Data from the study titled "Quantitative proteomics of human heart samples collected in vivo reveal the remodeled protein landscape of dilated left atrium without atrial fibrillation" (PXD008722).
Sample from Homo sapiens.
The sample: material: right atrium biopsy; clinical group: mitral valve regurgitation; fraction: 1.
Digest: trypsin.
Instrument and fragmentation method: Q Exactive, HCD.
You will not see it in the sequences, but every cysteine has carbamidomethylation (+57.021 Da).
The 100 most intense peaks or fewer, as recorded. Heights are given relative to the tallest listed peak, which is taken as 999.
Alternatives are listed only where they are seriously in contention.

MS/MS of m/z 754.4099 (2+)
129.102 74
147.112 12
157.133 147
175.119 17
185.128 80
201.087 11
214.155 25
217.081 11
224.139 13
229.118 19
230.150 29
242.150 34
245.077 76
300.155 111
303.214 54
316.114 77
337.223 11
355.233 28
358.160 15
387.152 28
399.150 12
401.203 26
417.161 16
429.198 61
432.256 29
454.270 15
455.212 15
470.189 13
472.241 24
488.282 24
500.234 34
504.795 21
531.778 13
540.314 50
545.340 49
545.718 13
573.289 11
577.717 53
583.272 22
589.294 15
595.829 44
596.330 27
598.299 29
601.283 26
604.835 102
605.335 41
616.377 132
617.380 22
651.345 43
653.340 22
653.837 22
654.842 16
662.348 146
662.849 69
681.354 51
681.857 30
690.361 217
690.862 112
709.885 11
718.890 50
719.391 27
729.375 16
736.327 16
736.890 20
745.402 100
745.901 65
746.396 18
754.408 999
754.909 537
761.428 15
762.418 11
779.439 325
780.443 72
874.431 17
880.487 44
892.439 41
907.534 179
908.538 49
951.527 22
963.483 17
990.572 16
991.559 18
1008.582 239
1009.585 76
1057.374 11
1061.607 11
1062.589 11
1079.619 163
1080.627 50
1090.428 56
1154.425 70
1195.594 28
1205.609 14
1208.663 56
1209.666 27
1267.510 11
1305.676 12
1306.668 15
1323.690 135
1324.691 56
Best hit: ALDEATKYALERK
Conf.: 0.99
Theoretical neutral mass: 1506.8042 Da | Precursor mass error: +0.7 ppm | Taxon: Homo sapiens | Precursor neutral mass: 1506.805 Da
Fragment annotation:
754.41: parent^2
754.91: parent^2 M+1
779.44: y6
1008.58: y8
907.53: y7
1079.62: y9
157.13: a2
662.35: y11^2
1323.69: y11
616.38: y5
300.16: b3
604.84: y10^2
745.40: parent-18^2
185.13: b2
316.11: int. DEA
245.08: int. DE
1009.59: y8 M+1
129.10: y1-18
780.44: y6 M+1
662.85: y11^2 M+1
745.90: parent-18^2 M+1
429.20: b4
1324.69: y11 M+1
1208.66: y10
303.21: y2
681.35: b12^2
718.89: y12^2
540.31: y9^2
1080.63: y9 M+1
545.34: y4
908.54: y7 M+1
595.83: y10-18^2
892.44: b8
605.34: y10^2 M+1
500.23: b5
681.86: b12^2 M+1
230.15: int. TK
432.26: y3
719.39: y12^2 M+1
1209.67: y10 M+1
596.33: y10-18^2 M+1
601.28: b6
401.20: a4
472.24: a5
653.34: y11-18^2
617.38: y5 M+1
583.27: b6-18
653.84: y11-18^2 M+1
504.80: y8^2
229.12: int. LD
991.56: y8-17
963.48: b9
874.43: b8-18
417.16: int. DEAT
729.38: b7
990.57: y8-18
761.43: y6-18
454.27: y7^2
1306.67: y11-17
358.16: int. LDE
1205.61: b11
1305.68: y11-18
147.11: y1
762.42: y6-17
201.09: int. EA
217.08: int. DE-28
709.89: y12-18^2
1062.59: y9-17
1061.61: y9-18
573.29: a6